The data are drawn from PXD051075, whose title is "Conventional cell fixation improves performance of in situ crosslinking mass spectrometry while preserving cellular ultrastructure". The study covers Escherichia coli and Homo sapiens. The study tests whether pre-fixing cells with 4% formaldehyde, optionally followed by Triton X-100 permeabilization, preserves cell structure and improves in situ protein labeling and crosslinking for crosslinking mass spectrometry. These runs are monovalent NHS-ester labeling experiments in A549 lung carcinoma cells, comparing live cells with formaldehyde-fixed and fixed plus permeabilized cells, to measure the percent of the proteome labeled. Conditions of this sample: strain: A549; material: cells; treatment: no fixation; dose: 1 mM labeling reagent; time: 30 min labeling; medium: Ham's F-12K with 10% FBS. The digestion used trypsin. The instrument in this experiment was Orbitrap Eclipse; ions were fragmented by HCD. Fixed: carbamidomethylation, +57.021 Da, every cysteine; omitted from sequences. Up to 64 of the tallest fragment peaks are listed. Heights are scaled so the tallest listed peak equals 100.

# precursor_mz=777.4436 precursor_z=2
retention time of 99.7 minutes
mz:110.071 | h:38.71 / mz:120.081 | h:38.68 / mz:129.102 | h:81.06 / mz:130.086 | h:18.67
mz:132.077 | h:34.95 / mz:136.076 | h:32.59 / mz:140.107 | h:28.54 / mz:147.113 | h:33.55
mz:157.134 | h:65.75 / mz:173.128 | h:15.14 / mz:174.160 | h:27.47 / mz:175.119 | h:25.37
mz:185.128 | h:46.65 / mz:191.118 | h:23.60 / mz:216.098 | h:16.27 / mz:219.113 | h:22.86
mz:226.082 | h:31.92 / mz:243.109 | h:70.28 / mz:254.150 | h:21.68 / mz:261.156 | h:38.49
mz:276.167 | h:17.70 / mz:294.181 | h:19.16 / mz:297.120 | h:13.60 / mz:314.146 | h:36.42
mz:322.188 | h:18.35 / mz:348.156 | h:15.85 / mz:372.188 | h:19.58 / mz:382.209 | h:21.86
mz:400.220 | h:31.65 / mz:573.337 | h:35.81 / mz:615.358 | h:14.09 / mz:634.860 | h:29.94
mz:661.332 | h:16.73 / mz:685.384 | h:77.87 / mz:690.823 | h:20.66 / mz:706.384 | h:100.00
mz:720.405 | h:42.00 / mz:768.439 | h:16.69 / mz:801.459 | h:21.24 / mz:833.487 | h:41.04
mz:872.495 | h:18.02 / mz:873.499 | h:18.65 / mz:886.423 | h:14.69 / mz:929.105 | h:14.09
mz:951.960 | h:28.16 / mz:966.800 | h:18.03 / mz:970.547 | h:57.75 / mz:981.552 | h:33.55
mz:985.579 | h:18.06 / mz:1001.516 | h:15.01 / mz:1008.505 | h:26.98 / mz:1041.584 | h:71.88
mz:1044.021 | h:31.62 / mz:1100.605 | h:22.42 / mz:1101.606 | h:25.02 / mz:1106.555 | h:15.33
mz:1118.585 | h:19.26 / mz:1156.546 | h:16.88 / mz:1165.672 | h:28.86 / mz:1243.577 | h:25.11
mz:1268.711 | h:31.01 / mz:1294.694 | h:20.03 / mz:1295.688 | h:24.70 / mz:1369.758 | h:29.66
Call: ALTGGIAHLFK[Propionyl]QNK
P(correct): 0.90
Modified residues: propionylation on K11
Formula: C71H116N20O19
Calculated mass: 1552.8726 Da
Cleavages seen: 11 of 13
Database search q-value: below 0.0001
Order taken from the database: A1-L2
Interpreted peaks:
* 147.113 = y1
* 261.156 = y2
* 573.337 = y4
* 720.405 = y5
* 833.487 = y6
* 970.547 = y7
* 1041.584 = y8
* 1268.711 = y11
* 634.860 = y11 2+
* 1369.758 = y12
* 685.384 = y12 2+
* 185.128 = b2
* 400.220 = b5
* 981.552 = b10
* 1165.672 = b11
* 129.102 = y1-H2O
* 130.086 = y1-NH3
* 372.188 = y3-NH3
* 382.209 = b5-H2O
* 157.134 = a2
* 768.439 = precursor-H2O 2+
* 216.098 = TGG internal
* 243.109 = QN internal
* 322.188 = IAH internal
* 110.071 = imm(H)
* 120.081 = imm(F)